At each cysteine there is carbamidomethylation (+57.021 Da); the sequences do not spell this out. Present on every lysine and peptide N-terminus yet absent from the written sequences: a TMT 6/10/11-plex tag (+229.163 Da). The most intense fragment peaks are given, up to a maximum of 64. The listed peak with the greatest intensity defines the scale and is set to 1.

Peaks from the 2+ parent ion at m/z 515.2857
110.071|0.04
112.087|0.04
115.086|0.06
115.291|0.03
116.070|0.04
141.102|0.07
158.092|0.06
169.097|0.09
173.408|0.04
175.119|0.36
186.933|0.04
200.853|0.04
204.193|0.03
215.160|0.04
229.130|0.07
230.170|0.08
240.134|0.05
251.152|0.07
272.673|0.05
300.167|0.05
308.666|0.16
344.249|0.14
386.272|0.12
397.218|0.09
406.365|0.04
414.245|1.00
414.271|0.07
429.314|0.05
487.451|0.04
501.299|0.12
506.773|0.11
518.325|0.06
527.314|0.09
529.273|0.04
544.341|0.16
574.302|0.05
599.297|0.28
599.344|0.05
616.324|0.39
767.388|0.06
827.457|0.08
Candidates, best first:
  RDDPAAR: fairly high
Modified residues: only the fixed ones | Monoisotopic mass: 1028.5566 Da | Intensity explained: 68% | Bonds covered: 4 of 6 | Protein: KH domain-containing, RNA-binding, signal transduction-associated protein 1 (KHDRBS1, Q07666) | Observed mass: 1028.557 Da | Order not shown by the fragments: P4-A6
Peaks accounted for: 112.087 -> imm(R-NH3); 141.102 -> PA-CO internal; 158.092 -> y1-NH3; 169.097 -> PA internal; 175.119 -> y1; 229.130 -> y2-NH3; 230.170 -> tag ion; 240.134 -> PAA internal; 300.167 -> y3-NH3; 386.272 -> b1; 397.218 -> y4-NH3; 414.245 -> y4; 501.299 -> b2; 506.773 -> precursor-NH3^2; 529.273 -> y5; 599.297 -> b3-NH3; 616.324 -> b3; 767.388 -> b5-NH3

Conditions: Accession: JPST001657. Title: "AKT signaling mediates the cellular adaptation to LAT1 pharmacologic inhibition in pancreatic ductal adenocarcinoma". The sample is from Homo sapiens. Sample conditions: strain: MIA PaCa-2; material: cells. Digestion protease: trypsin. Instrument used: Q Exactive.